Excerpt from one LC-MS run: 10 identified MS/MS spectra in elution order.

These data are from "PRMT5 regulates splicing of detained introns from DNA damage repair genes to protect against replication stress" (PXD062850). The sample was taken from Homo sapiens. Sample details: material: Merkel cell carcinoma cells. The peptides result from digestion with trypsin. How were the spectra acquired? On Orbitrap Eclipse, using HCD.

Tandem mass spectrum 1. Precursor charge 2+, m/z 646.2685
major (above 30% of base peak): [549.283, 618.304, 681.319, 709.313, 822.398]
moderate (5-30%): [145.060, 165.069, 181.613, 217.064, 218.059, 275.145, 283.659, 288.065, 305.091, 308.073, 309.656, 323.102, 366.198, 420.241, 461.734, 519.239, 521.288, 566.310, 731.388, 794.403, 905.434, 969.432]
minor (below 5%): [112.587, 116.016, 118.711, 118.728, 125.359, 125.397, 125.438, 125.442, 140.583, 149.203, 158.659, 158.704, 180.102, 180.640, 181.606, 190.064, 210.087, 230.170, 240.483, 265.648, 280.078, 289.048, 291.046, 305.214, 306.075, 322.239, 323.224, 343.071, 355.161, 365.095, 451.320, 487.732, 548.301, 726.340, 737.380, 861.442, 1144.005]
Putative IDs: {"(tmtpro)-DEC(cam)LM(ox)C(cam)GS": "99%"}
Matched intensity: 60%; Cleavages seen: 5 of 7; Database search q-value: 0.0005; Organism: Homo sapiens
Fragment matches: 145.060 -> y2-H2O+, 190.064 -> internal C(cam)G-CO, 218.059 -> internal C(cam)G, 280.078 -> internal M(ox)C(cam)-CO, 305.091 -> y3-H2O+, 305.214 -> intact tag, 308.073 -> internal M(ox)C(cam), 323.102 -> y3+, 365.095 -> internal M(ox)C(cam)G, 420.241 -> b1+, 521.288 -> a2+, 549.283 -> b2+, 681.319 -> a3+, 709.313 -> b3+, 794.403 -> a4+, 822.398 -> b4+, 905.434 -> b5-CH4SO+, 969.432 -> b5+

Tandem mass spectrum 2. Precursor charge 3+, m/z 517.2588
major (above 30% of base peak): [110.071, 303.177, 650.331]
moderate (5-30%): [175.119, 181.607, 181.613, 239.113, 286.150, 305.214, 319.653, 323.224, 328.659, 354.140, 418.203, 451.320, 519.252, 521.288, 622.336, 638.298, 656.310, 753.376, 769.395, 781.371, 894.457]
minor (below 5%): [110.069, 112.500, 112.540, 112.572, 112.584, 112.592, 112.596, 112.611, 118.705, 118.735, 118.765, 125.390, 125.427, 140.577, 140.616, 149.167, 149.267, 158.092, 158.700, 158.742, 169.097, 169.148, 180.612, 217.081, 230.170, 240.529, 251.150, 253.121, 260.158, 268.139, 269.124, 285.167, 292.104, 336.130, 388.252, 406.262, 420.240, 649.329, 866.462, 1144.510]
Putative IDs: {"(tmtpro)-TDEMLHTDQR": "99%"}
Matched intensity: 73%; Cleavages seen: 9 of 9; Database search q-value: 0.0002; Organism: Homo sapiens
Fragment matches: 110.071 -> imm H, 158.092 -> y1-NH3+, 175.119 -> y1+, 217.081 -> internal TD, 239.113 -> internal HT, 251.150 -> internal LH, 285.167 -> y2-H2O+, 286.150 -> y2-NH3+, 303.177 -> y2+, 305.214 -> intact tag, 319.653 -> y5-H2O++, 328.659 -> y5++, 336.130 -> internal HTD-H2O, 354.140 -> internal HTD, 406.262 -> b1+, 418.203 -> y3+, 519.252 -> y4+, 521.288 -> b2+, 622.336 -> a3+, 638.298 -> y5-H2O+, 650.331 -> b3+, 656.310 -> y5+, 753.376 -> a4+, 769.395 -> y6+, 781.371 -> b4+, 866.462 -> a5+, 894.457 -> b5+, 1144.510 -> y9+

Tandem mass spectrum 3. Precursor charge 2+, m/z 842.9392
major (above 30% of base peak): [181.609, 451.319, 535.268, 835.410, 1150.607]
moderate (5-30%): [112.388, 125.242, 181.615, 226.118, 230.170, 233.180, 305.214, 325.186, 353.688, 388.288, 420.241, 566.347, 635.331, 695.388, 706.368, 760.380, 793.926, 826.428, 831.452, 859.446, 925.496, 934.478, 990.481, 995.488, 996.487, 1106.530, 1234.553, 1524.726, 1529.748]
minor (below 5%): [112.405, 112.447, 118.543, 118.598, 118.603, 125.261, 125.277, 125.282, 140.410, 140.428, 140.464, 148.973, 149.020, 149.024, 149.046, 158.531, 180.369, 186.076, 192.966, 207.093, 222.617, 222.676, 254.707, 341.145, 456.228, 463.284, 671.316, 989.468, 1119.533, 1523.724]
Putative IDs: {"(tmtpro)-DDPQVMEDK(tmtpro)": "99%"}
Matched intensity: 54%; Cleavages seen: 7 of 8; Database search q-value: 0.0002; Organism: Homo sapiens
Fragment matches: 226.118 -> internal PQ, 305.214 -> intact tag, 325.186 -> internal PQV, 341.145 -> internal DPQ, 420.241 -> b1+, 451.319 -> y1+, 456.228 -> internal PQVM, 535.268 -> b2+, 566.347 -> y2+, 695.388 -> y3+, 760.380 -> b4+, 826.428 -> y4+, 831.452 -> a5+, 859.446 -> b5+, 925.496 -> y5+, 990.481 -> b6+, 1119.533 -> b7+, 1150.607 -> y7+, 1234.553 -> b8+

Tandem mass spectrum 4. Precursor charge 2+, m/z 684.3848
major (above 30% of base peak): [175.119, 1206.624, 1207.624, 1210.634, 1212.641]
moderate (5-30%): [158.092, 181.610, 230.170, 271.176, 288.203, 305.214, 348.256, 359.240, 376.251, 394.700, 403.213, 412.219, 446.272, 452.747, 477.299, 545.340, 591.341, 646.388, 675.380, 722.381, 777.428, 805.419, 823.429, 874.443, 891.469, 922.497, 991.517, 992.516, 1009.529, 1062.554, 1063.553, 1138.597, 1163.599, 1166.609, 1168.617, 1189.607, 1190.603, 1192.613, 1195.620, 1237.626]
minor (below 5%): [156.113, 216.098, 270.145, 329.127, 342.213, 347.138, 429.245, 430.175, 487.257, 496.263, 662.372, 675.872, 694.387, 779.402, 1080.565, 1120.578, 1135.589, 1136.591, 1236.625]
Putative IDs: {"(tmtpro)-ATNMTVSAIR": "99%"}
Matched intensity: 38%; Cleavages seen: 9 of 9; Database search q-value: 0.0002; Organism: Homo sapiens
Fragment matches: 158.092 -> y1-NH3+, 175.119 -> y1+, 271.176 -> y2-NH3+, 288.203 -> y2+, 305.214 -> intact tag, 329.127 -> internal TNM-H2O, 342.213 -> y3-NH3+, 347.138 -> internal TNM, 348.256 -> a1+, 359.240 -> y3+, 376.251 -> b1+, 429.245 -> y4-NH3+, 446.272 -> y4+, 477.299 -> b2+, 545.340 -> y5+, 591.341 -> b3+, 646.388 -> y6+, 675.380 -> p-H2O++, 675.872 -> p-NH3++, 694.387 -> a4+, 722.381 -> b4+, 777.428 -> y7+, 805.419 -> b5-H2O+, 823.429 -> b5+, 874.443 -> y8-NH3+, 891.469 -> y8+, 922.497 -> b6+, 991.517 -> b7-H2O+, 992.516 -> y9+, 1009.529 -> b7+, 1062.554 -> b8-H2O+, 1080.565 -> b8+

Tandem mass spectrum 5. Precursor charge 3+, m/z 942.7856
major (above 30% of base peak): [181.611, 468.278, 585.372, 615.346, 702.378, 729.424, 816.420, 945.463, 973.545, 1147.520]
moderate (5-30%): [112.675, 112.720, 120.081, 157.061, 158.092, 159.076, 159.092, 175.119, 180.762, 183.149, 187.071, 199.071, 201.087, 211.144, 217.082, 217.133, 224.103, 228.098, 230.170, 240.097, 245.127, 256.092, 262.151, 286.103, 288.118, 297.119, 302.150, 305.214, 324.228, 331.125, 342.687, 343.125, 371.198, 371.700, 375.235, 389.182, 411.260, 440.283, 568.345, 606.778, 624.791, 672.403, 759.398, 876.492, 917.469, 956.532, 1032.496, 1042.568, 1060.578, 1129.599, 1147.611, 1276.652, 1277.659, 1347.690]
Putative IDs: {"(tmtpro)-YFSGGESDTGSSAESSPFGSPLLSR": "99%"}
Matched intensity: 76%; Cleavages seen: 20 of 24; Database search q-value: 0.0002; Organism: Homo sapiens
Fragment matches: 120.081 -> imm F, 158.092 -> y1-NH3+, 159.076 -> internal TG, 175.119 -> y1+, 183.149 -> internal PL-CO, 187.071 -> internal GE, 199.071 -> internal ES-H2O, 201.087 -> internal AE, 211.144 -> internal PL, 217.082 -> internal ES, 245.127 -> y2-NH3+, 262.151 -> y2+, 288.118 -> internal SAE, 302.150 -> internal PFG, 305.214 -> intact tag, 324.228 -> internal PLL, 331.125 -> internal SGGE, 375.235 -> y3+, 389.182 -> internal SPFG, 411.260 -> internal SPLL, 440.283 -> a1+, 468.278 -> b1+, 568.345 -> y5-NH3+, 585.372 -> y5+, 615.346 -> b2+, 672.403 -> y6+, 702.378 -> b3+, 729.424 -> y7+, 759.398 -> b4+, 816.420 -> b5+, 876.492 -> y8+, 917.469 -> a6+, 945.463 -> b6+, 973.545 -> y9+, 1032.496 -> b7+, 1042.568 -> y10-H2O+, 1060.578 -> y10+, 1129.599 -> y11-H2O+, 1147.520 -> b8+, 1147.611 -> y11+, 1276.652 -> y12+, 1277.659 -> y12+ isotope, 1347.690 -> y13+

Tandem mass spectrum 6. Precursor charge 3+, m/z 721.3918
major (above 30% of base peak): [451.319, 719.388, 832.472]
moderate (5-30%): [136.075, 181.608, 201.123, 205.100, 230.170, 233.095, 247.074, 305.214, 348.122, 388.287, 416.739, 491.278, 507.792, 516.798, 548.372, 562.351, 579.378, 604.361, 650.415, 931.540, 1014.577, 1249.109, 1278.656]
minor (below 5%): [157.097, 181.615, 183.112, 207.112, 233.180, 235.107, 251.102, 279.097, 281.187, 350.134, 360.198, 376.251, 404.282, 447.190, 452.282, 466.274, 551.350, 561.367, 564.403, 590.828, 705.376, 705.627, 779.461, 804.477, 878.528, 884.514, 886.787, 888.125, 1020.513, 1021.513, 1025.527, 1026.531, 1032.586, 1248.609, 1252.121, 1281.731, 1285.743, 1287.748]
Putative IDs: {"(tmtpro)-ADLDIVTMDYAAQK(tmtpro)": "99%"}
Matched intensity: 73%; Cleavages seen: 11 of 13; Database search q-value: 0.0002; Organism: Homo sapiens
Fragment matches: 136.075 -> imm Y, 183.112 -> internal VT-H2O, 201.123 -> internal VT, 205.100 -> internal TM-CO, 207.112 -> internal YA-CO, 233.095 -> internal TM, 235.107 -> internal YA, 247.074 -> internal MD, 251.102 -> internal DY-CO, 279.097 -> internal DY, 305.214 -> intact tag, 348.122 -> internal TMD, 350.134 -> internal DYA, 376.251 -> b1+, 447.190 -> internal VTMD, 451.319 -> y1+, 491.278 -> b2+, 561.367 -> y2-H2O+, 562.351 -> y2-NH3+, 579.378 -> y2+, 604.361 -> b3+, 650.415 -> y3+, 719.388 -> b4+, 804.477 -> a5+, 832.472 -> b5+, 884.514 -> y5+, 931.540 -> b6+, 1014.577 -> b7-H2O+, 1032.586 -> b7+, 1278.656 -> b9+

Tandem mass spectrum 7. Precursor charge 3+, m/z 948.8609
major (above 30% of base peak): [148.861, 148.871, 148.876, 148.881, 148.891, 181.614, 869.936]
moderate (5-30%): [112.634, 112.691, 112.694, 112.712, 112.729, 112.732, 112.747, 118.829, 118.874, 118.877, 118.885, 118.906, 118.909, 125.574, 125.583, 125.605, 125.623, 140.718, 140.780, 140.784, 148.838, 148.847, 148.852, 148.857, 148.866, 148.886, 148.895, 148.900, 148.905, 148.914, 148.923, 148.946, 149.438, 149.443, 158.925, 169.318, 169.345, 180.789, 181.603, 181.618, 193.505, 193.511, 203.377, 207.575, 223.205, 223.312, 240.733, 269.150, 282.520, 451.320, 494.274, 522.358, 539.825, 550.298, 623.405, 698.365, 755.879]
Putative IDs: {"(tmtpro)-EK(tmtpro)PDSDDDLDIASLVTAK(tmtpro)": "90%"}
Matched intensity: 10%; Cleavages seen: 7 of 17; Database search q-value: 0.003; Organism: Homo sapiens
Fragment matches: 451.320 -> y1+, 522.358 -> y2+, 539.825 -> b4++, 623.405 -> y3+, 698.365 -> b7++, 755.879 -> b8++, 869.936 -> b10++

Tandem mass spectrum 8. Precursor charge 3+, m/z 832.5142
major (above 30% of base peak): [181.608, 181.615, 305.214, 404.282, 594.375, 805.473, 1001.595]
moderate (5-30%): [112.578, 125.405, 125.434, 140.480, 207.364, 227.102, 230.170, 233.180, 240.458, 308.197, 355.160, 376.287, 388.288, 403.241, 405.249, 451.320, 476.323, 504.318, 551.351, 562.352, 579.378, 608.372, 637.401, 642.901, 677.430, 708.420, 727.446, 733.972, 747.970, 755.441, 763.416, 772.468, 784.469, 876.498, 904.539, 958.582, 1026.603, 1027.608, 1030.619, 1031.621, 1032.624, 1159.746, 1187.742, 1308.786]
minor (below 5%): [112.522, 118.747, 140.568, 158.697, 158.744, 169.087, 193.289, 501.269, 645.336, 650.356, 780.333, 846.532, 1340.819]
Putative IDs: {"(tmtpro)-VFGFK(tmtpro)PPIPVPEQK(tmtpro)": "99%"}
Matched intensity: 63%; Cleavages seen: 12 of 13; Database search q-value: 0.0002; Organism: Homo sapiens
Fragment matches: 227.102 -> internal PE, 305.214 -> intact tag, 308.197 -> internal PPI, 355.160 -> internal PEQ, 376.287 -> a1+, 403.241 -> y4++, 404.282 -> b1+, 405.249 -> internal PPIP, 451.320 -> y1+, 504.318 -> internal PPIPV, 551.351 -> b2+, 562.352 -> y2-NH3+, 579.378 -> y2+, 594.375 -> b5++, 608.372 -> b3+, 637.401 -> internal GFK(tmtpro), 642.901 -> b6++, 677.430 -> internal FK(tmtpro)P, 708.420 -> y3+, 727.446 -> a4+, 747.970 -> b8++, 755.441 -> b4+, 784.469 -> internal FGFK(tmtpro), 805.473 -> y4+, 904.539 -> y5+, 1001.595 -> y6+, 1159.746 -> a5+, 1187.742 -> b5+, 1308.786 -> y9+

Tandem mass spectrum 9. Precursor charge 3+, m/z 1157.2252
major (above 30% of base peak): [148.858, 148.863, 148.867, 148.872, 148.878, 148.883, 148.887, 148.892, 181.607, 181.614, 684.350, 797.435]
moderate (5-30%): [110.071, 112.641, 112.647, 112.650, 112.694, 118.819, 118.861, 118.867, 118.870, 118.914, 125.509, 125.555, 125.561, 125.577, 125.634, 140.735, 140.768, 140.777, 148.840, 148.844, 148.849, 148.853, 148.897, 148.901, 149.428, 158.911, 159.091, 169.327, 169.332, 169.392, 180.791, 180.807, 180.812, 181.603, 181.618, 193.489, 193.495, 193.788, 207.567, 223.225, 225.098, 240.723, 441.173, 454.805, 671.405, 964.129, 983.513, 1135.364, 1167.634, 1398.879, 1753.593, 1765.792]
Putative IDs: {"(tmtpro)-DYTIWLAHSTDPEDYEDGC(cam)ILGYK(tmtpro)": "90%"}
Matched intensity: 12%; Cleavages seen: 5 of 23; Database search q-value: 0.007; Organism: Homo sapiens
Fragment matches: 110.071 -> imm H, 159.091 -> imm W, 671.405 -> y3+, 684.350 -> b3+, 797.435 -> b4+, 983.513 -> b5+, 1167.634 -> b7+

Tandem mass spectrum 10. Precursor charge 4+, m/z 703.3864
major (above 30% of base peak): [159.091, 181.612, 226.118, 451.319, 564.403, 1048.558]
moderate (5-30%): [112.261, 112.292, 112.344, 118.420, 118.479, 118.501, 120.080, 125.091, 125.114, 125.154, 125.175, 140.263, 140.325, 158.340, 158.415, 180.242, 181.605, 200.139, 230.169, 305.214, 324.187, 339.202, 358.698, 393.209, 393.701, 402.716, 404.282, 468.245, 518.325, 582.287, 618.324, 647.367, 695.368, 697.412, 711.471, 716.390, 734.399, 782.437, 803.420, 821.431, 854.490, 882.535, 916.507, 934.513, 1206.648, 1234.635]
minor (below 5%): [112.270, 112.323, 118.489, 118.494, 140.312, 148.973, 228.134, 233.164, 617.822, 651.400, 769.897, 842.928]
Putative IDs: {"(tmtpro)-VNESSLNWPQLENIGNFIK(tmtpro)": "99%"}
Matched intensity: 65%; Cleavages seen: 12 of 18; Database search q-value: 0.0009; Organism: Homo sapiens
Fragment matches: 120.080 -> imm F, 159.091 -> imm W, 200.139 -> internal LN-CO, 226.118 -> internal PQ, 228.134 -> internal LN, 305.214 -> intact tag, 339.202 -> internal PQL, 404.282 -> b1+, 451.319 -> y1+, 468.245 -> internal PQLE, 518.325 -> b2+, 564.403 -> y2+, 582.287 -> internal PQLEN, 647.367 -> b3+, 695.368 -> internal PQLENI, 711.471 -> y3+, 716.390 -> b4-H2O+, 734.399 -> b4+, 803.420 -> b5-H2O+, 821.431 -> b5+, 882.535 -> y5+, 916.507 -> b6-H2O+, 934.513 -> b6+, 1048.558 -> b7+, 1206.648 -> a8+, 1234.635 -> b8+